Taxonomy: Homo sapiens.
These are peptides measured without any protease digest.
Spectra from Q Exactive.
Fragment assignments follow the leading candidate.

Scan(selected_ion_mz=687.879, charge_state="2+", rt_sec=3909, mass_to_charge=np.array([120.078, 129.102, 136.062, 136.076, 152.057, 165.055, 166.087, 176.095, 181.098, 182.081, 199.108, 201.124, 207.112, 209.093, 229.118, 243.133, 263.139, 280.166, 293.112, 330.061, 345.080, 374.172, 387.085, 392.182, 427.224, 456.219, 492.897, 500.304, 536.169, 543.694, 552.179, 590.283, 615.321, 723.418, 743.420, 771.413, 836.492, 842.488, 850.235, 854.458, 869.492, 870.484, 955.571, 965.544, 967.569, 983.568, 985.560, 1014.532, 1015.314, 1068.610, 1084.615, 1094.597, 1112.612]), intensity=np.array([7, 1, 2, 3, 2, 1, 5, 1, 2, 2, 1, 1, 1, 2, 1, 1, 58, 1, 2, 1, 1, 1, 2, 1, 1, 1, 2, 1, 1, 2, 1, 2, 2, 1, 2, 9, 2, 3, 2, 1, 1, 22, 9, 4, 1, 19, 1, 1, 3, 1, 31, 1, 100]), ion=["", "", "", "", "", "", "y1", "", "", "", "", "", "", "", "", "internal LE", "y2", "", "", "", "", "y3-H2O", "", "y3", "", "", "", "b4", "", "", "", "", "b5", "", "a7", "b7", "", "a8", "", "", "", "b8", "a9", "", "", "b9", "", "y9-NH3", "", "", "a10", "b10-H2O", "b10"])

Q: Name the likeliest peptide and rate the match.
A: {"FPVRDGVVLEPF": "99%"}

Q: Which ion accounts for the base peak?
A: Assignment for m/z 1112.612: b10, i.e. the first 10 residues (FPVRDGVVLE), charge 1+.

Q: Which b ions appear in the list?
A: b4, b5, b7, b8, b9 and b10.